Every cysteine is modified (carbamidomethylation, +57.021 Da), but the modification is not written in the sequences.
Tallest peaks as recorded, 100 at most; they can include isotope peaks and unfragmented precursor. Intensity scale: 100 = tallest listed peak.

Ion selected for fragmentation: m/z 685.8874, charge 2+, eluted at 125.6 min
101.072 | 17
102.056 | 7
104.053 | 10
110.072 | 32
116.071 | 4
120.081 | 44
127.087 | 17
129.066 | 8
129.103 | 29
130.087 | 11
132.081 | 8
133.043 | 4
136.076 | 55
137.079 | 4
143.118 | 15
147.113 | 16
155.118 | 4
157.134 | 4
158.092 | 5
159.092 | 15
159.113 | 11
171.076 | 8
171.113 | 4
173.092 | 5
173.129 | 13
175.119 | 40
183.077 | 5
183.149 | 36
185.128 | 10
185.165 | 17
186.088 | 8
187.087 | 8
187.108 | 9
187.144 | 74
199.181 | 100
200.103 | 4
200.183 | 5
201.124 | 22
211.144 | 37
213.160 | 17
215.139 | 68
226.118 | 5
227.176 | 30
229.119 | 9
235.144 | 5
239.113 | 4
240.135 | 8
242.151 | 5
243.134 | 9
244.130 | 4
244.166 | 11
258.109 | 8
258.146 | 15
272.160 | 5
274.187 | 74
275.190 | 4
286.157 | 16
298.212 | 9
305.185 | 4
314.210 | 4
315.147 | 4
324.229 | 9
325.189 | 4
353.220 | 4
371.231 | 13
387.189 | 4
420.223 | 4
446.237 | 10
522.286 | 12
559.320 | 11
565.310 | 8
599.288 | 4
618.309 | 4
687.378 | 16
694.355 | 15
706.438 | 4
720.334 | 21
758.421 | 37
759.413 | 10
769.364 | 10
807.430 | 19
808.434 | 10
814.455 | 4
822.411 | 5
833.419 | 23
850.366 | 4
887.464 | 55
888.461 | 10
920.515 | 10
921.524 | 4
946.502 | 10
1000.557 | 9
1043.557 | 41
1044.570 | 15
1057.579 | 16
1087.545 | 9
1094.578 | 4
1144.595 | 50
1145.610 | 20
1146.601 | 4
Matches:
1) LISGIEAQLGDVR (very strong, 99%)
PTMs: none
Elemental formula: C59H103N17O20
Theoretical neutral mass: 1369.7565 Da
Error: +2.7 ppm
Intensity explained: 34%
From protein: Keratin, type I cytoskeletal 19 (KRT19, P08727)
Order taken from the database: A7-Q8, G10-D11
Fragment annotation: y1 175.119, y2 274.187, y4 446.237, y5 559.320, y7 758.421, y8 887.464, y9 1000.557, y10 1057.579, y11 1144.595, b2 227.176, b3 314.210, b4 371.231, y1-NH3 158.092, b4-H2O 353.220, a2 199.181, internal ISG-H2O 240.135, internal ISG 258.146, internal SGIE 387.189, imm(Q) 101.072, imm(E) 102.056, a2 iso1 200.183, y2 iso1 275.190, y8 iso1 888.461

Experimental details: Sample species: Homo sapiens. The sample: material: colon mucosa biopsy (sigmoid); clinical group: ulcerative colitis (non-inflamed tissue); method: nanoLC C18, Q Exactive Plus, positive DDA, label-free. Fragmentation was done with HCD.